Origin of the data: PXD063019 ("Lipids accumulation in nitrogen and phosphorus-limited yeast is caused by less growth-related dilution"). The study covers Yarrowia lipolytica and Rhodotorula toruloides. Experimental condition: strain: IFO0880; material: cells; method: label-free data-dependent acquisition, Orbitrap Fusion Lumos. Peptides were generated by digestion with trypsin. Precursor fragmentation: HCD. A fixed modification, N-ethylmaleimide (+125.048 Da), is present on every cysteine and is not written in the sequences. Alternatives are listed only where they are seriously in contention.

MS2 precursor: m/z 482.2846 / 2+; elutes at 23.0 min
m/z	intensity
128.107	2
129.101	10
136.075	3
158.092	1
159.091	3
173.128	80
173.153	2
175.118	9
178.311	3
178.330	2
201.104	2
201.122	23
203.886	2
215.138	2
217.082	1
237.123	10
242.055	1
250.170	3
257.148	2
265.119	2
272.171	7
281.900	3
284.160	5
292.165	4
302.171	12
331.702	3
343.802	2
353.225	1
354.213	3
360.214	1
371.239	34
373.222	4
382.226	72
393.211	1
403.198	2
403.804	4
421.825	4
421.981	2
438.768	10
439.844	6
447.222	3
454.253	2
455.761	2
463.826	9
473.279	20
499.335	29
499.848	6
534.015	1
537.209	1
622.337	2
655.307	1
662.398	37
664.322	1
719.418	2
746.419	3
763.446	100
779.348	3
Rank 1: SITYKPVR
P(correct): 0.99
Modified residues: none
Monoisotopic mass: 962.5549 Da
Error: -0.3 ppm
Bonds covered: 6 of 7
What each peak is:
ion	m/z
imm Y	136.075
y1-NH3	158.092
a2	173.128
y1	175.118
b2	201.122
int IT	215.138
int TY-CO	237.123
y4 2+	250.170
int TY	265.119
b3-H2O	284.160
int YK	292.165
b3	302.171
y5 2+	331.702
y3-NH3	354.213
y3	371.239
y6-H2O 2+	373.222
y6 2+	382.226
int TYK	393.211
y7 2+	438.768
b4-H2O	447.222
precursor-H2O 2+	473.279
y4	499.335
y5	662.398
y6-NH3	746.419
y6	763.446